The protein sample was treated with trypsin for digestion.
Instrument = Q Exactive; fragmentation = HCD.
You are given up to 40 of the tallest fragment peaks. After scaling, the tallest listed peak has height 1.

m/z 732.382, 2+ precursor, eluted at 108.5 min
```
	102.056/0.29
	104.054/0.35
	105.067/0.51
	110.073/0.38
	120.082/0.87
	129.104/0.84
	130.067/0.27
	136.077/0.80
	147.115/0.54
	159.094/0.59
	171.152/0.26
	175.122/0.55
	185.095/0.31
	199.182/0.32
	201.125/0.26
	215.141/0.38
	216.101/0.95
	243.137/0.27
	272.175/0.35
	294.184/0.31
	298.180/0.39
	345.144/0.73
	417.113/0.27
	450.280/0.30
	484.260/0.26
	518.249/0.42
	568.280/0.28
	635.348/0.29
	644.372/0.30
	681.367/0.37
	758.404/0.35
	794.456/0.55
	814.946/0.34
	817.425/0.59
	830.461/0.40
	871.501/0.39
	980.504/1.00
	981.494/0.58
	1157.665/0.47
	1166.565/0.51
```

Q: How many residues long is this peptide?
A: Peptide length = 12 residues.

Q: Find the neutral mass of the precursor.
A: The m/z less the proton mass (1.00728), all multiplied by 2, is 1462.749 Da.

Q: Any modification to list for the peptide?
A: No, none to report.

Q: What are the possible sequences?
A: SPLWYSVIPMDR
Confidence: high, 99%

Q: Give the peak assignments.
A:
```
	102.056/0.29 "unassigned"
	104.054/0.35 "imm. M"
	105.067/0.51 "unassigned"
	110.073/0.38 "unassigned"
	120.082/0.87 "unassigned"
	129.104/0.84 "unassigned"
	130.067/0.27 "unassigned"
	136.077/0.80 "imm. Y"
	147.115/0.54 "unassigned"
	159.094/0.59 "imm. W"
	171.152/0.26 "unassigned"
	175.122/0.55 "y1"
	185.095/0.31 "b2"
	199.182/0.32 "unassigned"
	201.125/0.26 "unassigned"
	215.141/0.38 "unassigned"
	216.101/0.95 "unassigned"
	243.137/0.27 "unassigned"
	272.175/0.35 "unassigned"
	294.184/0.31 "unassigned"
	298.180/0.39 "b3"
	345.144/0.73 "unassigned"
	417.113/0.27 "unassigned"
	450.280/0.30 "unassigned"
	484.260/0.26 "b4"
	518.249/0.42 "y4"
	568.280/0.28 "unassigned"
	635.348/0.29 "unassigned"
	644.372/0.30 "unassigned"
	681.367/0.37 "unassigned"
	758.404/0.35 "unassigned"
	794.456/0.55 "unassigned"
	814.946/0.34 "unassigned"
	817.425/0.59 "y7"
	830.461/0.40 "unassigned"
	871.501/0.39 "unassigned"
	980.504/1.00 "y8"
	981.494/0.58 "unassigned"
	1157.665/0.47 "unassigned"
	1166.565/0.51 "y9"
```

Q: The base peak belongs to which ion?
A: m/z 980.504, ion y8, the last 8 residues (YSVIPMDR), charge 1+.

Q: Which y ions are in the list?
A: y1, y4, y7, y8 and y9.

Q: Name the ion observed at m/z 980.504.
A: m/z 980.504 represents y8, namely the last 8 residues (YSVIPMDR), charge 1+.

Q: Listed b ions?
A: b2, b3 and b4.